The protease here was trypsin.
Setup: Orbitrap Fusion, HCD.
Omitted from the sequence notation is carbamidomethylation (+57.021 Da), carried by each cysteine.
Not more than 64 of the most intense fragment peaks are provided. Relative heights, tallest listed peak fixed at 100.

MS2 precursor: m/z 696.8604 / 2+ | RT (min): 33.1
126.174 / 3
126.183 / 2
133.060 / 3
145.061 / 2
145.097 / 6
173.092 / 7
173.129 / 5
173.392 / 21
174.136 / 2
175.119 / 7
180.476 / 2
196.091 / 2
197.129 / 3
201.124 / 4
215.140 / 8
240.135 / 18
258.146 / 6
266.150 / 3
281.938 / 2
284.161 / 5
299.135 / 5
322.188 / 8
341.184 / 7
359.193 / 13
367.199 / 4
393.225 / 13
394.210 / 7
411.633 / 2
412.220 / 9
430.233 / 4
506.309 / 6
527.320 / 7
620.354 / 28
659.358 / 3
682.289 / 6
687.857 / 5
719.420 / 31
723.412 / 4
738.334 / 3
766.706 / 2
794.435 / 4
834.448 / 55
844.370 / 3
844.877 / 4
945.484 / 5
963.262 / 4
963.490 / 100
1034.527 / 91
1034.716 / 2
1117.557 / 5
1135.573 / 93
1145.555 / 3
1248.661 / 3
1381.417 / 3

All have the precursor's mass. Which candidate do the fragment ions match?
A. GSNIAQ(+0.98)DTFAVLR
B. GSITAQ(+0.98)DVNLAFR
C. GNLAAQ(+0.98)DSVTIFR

Select B (GSITAQ(+0.98)DVNLAFR). How many b and y ions match? 3 for A, 15 for B and 2 for C.

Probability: 99%
Annotated peaks: y_1 = 175.12, y_2 = 322.19, y_3 = 393.23, y_4 = 506.31, y_5 = 620.35, y_6 = 719.42, y_7 = 834.45, y_8 = 963.49, y_9 = 1034.53, y_10 = 1135.57, y_11 = 1248.66, b_2 = 145.06, b_3 = 258.15, b_4 = 359.19, b_5 = 430.23, y_8-H2O = 945.48, y_10-H2O = 1117.56, b_3-H2O = 240.14, b_4-H2O = 341.18, b_5-H2O = 412.22, p-H2O^2 = 687.86, internal TA-CO = 145.10, internal TA = 173.09, internal SI-CO = 173.13, internal IT-H2O = 197.13, internal SI = 201.12, internal IT = 215.14